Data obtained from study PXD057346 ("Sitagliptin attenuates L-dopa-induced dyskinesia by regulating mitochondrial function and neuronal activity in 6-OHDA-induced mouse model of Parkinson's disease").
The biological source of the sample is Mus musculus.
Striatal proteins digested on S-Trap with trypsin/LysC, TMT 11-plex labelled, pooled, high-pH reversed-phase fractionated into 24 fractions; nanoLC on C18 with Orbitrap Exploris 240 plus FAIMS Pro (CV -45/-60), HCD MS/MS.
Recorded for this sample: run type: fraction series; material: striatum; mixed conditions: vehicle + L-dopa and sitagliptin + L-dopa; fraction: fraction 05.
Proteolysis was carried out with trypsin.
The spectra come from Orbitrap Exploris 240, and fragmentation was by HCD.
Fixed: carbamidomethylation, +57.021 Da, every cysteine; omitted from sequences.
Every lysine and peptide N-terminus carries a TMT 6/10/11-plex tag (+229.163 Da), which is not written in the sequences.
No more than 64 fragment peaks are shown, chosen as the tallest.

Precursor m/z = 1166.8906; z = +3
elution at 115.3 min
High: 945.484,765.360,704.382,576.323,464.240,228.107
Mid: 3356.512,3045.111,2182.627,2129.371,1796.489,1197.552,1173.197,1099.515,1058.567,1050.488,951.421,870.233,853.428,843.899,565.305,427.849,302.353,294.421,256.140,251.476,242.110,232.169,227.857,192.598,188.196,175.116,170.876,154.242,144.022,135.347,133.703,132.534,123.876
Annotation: 175.116 = y1 +R, 765.360 = y7, 951.421 = y9 +AD, 1050.488 = y10 +V, 1197.552 = y11 +F, 576.323 = b4, 704.382 = b5 +Q, 945.484 = b8 +PSG, 1058.567 = b9 +L, 242.110 = int(PSG)
Candidate peptides:
1. AGFAQPSGLALASEEPWSCLFVADSESSTVR	90%
Modified residues: only the fixed ones
Elemental formula: C151[13C]4H237N38[15N]O51S
Matched intensity: 40%
Backbone bonds with an ion: 9 of 30
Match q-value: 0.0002
From protein: NHL repeat-containing protein 2 (Nhlrc2, Q8BZW8)
Position in protein: 407-437
Organism: Mus musculus
Observed mass: 3497.650 Da